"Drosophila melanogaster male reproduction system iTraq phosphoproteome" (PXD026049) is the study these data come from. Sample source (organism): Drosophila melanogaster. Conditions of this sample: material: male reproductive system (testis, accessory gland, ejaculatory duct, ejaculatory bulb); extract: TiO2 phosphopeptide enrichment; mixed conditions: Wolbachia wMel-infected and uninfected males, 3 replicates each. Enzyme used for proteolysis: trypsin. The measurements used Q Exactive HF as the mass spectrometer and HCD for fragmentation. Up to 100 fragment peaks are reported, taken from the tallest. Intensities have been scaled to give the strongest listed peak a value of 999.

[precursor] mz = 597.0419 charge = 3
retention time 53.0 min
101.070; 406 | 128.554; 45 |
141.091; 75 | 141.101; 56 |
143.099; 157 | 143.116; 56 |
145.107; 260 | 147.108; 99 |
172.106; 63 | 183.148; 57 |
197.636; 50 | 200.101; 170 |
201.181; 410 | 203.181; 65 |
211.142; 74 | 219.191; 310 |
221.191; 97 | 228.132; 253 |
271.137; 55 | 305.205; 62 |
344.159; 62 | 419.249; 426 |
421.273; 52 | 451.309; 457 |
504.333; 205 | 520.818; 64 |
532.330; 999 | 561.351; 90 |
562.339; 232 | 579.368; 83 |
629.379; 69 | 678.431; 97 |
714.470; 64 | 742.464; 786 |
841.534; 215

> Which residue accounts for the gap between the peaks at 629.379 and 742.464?
The gap is 113.085, which matches leucine or isoleucine (L/I), residue mass 113.084.

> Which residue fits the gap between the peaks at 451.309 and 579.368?
Peak-to-peak difference 128.059; matches glutamine (Q), residue mass 128.059.

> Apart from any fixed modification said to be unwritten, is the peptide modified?
Yes, the peptide carries an iTRAQ 8-plex tag on the N-terminus and an iTRAQ 8-plex tag on K11.

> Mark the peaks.
y1 +K[+304.2054] 451.309
y2 +Q 579.368
y3 +V 678.431
b1 +[+304.2054]-N 419.249
b2 +L 532.330
b3 +P 629.379
b4 +L 742.464
b5 +V 841.534
y2-NH3 562.339
a2 504.333
a4 714.470
int. QAA 271.137
imm(Q) 101.070
cleaved tag 305.205

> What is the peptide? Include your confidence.
[+304.2054]-NLPLVQAAVQK[+304.2054] (firm)

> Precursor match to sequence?
From the calculated m/z, 597.0434, an error of -2.5 ppm follows.

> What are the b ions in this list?
b1, b2, b3, b4 and b5.

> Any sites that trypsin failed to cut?
It has none.